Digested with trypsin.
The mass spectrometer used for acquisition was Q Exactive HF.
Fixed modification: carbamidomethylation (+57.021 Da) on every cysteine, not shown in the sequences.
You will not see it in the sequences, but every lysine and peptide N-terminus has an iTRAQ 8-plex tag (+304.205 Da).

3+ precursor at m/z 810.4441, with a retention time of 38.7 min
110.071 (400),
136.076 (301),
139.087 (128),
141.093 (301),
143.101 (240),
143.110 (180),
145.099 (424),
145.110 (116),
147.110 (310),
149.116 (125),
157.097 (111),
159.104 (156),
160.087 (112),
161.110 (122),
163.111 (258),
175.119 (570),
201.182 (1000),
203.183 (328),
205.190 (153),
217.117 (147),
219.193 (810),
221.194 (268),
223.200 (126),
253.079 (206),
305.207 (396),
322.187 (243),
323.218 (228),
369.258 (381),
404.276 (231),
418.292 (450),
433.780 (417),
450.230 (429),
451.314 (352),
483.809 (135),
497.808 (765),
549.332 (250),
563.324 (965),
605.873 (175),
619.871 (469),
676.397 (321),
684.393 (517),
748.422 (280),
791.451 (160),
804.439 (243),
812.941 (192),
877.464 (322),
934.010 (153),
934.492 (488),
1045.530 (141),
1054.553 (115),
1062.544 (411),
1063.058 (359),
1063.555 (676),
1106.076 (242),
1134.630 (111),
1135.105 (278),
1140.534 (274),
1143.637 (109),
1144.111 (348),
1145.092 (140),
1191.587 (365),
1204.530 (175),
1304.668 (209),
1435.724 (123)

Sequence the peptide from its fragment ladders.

The precursor has m/z 810.4441 and charge 3+, which gives a neutral mass of 2428.310 Da.

In the y series, reading runs from the C-terminus and begins at water plus a proton (19.018):
y1 175.119: +156.101 = R
y 450.230: +275.111 = perhaps F + Q, or M(+15.99) + Q (order unknown)
y 676.397: +226.167 = a mass that would fit L/I + L/I
y 934.492: +258.095 = a mass that would fit E + E
y 1062.544: +128.052 = Q
y 1191.587: +129.043 = E
y 1304.668: +113.081 = L/I
y 1435.724: +131.056 = M
Beyond the last y ion, up to the whole peptide (MH+): 993.59 = residues left unassigned

The steps fix [993.59]MLEQ[258.095][226.167][275.111]R, where a mass stands for residues that they leave open. Any L could be I.

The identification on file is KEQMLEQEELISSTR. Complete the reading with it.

Gap 993.59 -> (+304.21)-K(+304.21)EQ (993.607)
Gap 258.095 -> EE (258.085)
Gap 226.167 -> LI (226.168)
Gap 275.111 -> SST (275.112)
Calculated mass 2428.309 Da; observed 2428.310 Da.

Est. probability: 0.99
Ions assigned: b3++ at 497.808, y1+ at 175.119, b6++ at 684.393, y8+ at 934.492, b5++ at 619.871, y4+ at 450.230, b2++ at 433.780, y9+ at 1062.544, b1++ at 369.258, y10+ at 1191.587, b9++ at 877.464, y6+ at 676.397, b7++ at 748.422, p-H2O+++ at 804.439, y11+ at 1304.668, b8++ at 812.941, b10++ at 934.010, y9-NH3+ at 1045.530, y12+ at 1435.724